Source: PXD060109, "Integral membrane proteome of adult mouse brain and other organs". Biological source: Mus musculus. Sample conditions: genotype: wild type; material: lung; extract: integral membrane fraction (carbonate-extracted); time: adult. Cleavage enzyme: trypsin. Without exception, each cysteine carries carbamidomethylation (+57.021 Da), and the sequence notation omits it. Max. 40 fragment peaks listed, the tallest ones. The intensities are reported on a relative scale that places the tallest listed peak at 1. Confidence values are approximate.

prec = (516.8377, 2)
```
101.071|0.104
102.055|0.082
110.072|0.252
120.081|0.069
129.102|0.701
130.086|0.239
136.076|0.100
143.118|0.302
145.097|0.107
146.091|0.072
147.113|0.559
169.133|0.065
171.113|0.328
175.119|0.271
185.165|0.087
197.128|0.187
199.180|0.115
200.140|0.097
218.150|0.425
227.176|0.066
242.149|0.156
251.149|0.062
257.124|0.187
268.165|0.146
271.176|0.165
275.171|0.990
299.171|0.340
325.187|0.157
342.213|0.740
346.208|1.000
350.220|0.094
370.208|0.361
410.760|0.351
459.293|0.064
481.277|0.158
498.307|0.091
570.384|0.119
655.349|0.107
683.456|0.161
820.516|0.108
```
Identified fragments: imm. H (110.072) | y1-H2O (129.102) | y1-NH3 (130.086) | y1 (147.113) | a2 (185.165) | b3 (350.220) | y7++ (410.760) | y6 (683.456) | y7 (820.516)
Peptide matches: {"VIHILRPGK": 0.90}
PTMs: none
Theoretical neutral mass: 1031.6604 Da
Explained intensity: 26%
Bond coverage: 3 of 8
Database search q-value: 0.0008
Protein's organism: Mus musculus
Observed mass: 1031.661 Da